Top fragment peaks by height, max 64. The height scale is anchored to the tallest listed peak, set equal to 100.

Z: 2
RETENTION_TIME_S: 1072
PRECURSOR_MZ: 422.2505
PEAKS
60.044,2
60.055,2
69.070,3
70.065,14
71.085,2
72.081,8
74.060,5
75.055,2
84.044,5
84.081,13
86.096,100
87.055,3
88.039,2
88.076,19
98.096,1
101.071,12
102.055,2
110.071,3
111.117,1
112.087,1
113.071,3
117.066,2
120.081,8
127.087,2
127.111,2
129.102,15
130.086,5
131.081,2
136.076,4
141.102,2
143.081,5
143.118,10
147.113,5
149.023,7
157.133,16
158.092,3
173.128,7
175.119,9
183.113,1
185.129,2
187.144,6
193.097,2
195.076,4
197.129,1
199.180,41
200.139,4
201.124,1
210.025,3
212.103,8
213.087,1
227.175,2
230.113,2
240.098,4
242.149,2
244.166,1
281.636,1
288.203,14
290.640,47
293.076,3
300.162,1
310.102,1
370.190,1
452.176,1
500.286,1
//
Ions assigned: none
Proposed peptide: no confident match
Observed mass: 842.486 Da

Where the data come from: Experimental condition: genotype: wild type. The protease used was trypsin. Fragmentation | HCD.